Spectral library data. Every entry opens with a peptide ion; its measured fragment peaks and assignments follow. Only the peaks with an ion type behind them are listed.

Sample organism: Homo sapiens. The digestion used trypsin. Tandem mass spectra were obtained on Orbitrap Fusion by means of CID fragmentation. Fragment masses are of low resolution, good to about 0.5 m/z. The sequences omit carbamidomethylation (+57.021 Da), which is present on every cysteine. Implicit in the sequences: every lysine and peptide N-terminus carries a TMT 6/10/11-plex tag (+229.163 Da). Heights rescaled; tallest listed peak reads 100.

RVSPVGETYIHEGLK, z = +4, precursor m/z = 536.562
376.3 | 39 y1
377.2 | 3 y1 isotope
485.3 | 3 b2
489.5 | 10 y2
490.5 | 76 b11^3
519.6 | 10 b8-H2O^2
528.6 | 17 b8^2
532.1 | 11 precursor-H2O^4
546.4 | 55 y3
547.4 | 17 y3 isotope
552.4 | 31 b13^3
610.0 | 46 b9^2
652.5 | 11 b4-NH3
657.5 | 10 y4-H2O or b10-H2O^2
666.6 | 100 b10^2
669.5 | 3 b4
675.4 | 38 y4
676.4 | 15 y4 isotope
735.0 | 16 b11^2
812.4 | 2 y5
Estimated confidence: almost certain

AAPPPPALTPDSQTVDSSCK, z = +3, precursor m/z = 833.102
372.2 | 47 b2
376.2 | 27 y1
472.8 | 52 b8^2
523.5 | 91 b9^2
536.3 | 53 y2
537.2 | 25 y2 isotope
623.3 | 42 y3
710.4 | 23 y4
726.8 | 100 y11^2
777.5 | 23 y12^2
778.6 | 70 b14-H2O^2
787.6 | 51 b14^2
807.3 | 18 y5-H2O
885.6 | 14 b16-H2O^2
938.0 | 45 b17^2
944.5 | 30 b8
1025.6 | 34 y7
1136.5 | 16 y8-NH3
1153.5 | 18 y8
1452.7 | 35 y11
1453.7 | 25 y11 isotope
Estimated confidence: almost certain

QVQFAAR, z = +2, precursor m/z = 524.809
158.1 | 25 y1-NH3
175.1 | 70 y1
317.2 | 14 y3
358.2 | 67 b1
457.2 | 31 b2
515.6 | 98 precursor-H2O^2
585.4 | 43 b3
592.3 | 20 y5
674.4 | 39 y6-NH3
691.4 | 35 y6
732.4 | 54 b4
733.5 | 25 b4 isotope
803.4 | 72 b5
874.5 | 100 b6
875.6 | 53 b6 isotope
Estimated confidence: almost certain

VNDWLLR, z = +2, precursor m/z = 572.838
175.1 | 6 y1
271.1 | 5 y2-NH3
301.3 | 2 a1
329.3 | 6 b1
384.2 | 2 y3-NH3
443.2 | 3 b2
541.2 | 2 b3-NH3
558.3 | 100 b3
559.2 | 18 b3 isotope
587.4 | 93 y4
588.4 | 23 y4 isotope
744.4 | 11 b4
745.4 | 3 b4 isotope
816.5 | 8 y6
817.5 | 3 y6 isotope
857.4 | 20 b5
858.5 | 8 b5 isotope
970.5 | 11 b6
971.6 | 5 b6 isotope
Estimated confidence: almost certain